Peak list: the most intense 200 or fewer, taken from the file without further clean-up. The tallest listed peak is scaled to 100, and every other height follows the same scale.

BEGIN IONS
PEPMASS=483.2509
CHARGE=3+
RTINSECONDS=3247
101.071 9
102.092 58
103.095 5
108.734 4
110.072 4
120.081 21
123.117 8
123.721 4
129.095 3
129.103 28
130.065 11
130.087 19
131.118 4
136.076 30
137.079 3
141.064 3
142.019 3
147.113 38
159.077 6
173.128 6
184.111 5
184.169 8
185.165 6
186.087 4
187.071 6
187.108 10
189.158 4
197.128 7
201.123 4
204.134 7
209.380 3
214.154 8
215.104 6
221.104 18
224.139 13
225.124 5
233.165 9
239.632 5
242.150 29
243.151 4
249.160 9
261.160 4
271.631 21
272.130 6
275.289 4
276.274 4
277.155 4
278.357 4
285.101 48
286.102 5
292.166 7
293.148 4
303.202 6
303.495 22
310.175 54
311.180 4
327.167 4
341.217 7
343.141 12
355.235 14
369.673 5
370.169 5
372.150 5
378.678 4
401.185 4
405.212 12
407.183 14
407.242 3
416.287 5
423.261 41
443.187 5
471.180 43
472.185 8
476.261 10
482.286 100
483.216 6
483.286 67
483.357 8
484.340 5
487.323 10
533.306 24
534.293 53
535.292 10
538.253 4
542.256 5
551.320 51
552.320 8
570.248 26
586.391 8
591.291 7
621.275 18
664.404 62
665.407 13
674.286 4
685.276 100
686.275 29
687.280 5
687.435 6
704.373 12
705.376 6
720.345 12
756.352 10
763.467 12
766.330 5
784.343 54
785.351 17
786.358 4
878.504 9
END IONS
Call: M(ox)HWVDVLQLYK (very high, 99%)
Modifications: oxidation on M1
Formula: C68H102N16O17S
Calculated monoisotopic mass: 1446.7330 Da
Mass error: -1.4 ppm
Source protein: Ceramide transfer protein (cert, Q9Y128)
Species: Drosophila melanogaster
Precursor neutral mass: 1446.731 Da
Stretches of unproven order: M1-H2
Annotated peaks:
- 101.071: imm(Q)
- 110.072: imm(H)
- 129.103: y1-H2O
- 130.087: y1-NH3
- 136.076: imm(Y)
- 137.079: imm(Y) M+1
- 147.113: y1
- 187.108: internal VD-CO
- 214.154: internal LQ-CO
- 215.104: internal VD
- 221.104: b2-CH4SO
- 242.150: internal LQ
- 243.151: internal LQ M+1
- 249.160: internal LY-CO
- 277.155: internal LY
- 285.101: b2
- 286.102: b2 M+1
- 292.166: y2-H2O
- 293.148: y2-NH3
- 310.175: y2
- 311.180: y2 M+1
- 341.217: internal VLQ
- 343.141: b5 2+
- 355.235: internal LQL
- 405.212: internal QLY
- 407.183: b3-CH4SO
- 423.261: y3
- 443.187: a3
- 471.180: b3
- 472.185: b3 M+1
- 533.306: y4-H2O
- 534.293: y4-NH3
- 535.292: y4-NH3 M+1
- 542.256: a4
- 551.320: y4
- 552.320: y4 M+1
- 570.248: b4
- 621.275: b5-CH4SO
- 664.404: y5
- 665.407: y5 M+1
- 685.276: b5
- 686.275: b5 M+1
- 687.280: b5 M+2
- 720.345: b6-CH4SO
- 756.352: a6
- 763.467: y6
- 766.330: b6-H2O
- 784.343: b6
- 785.351: b6 M+1
- 786.358: b6 M+2
- 878.504: y7

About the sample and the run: Source species: Drosophila melanogaster. Recorded for this sample: material: cultured cells; medium: Schneider's Drosophila medium; time: 48 h. The protease used was trypsin. Precursors were fragmented using HCD; instrument: Q Exactive HF.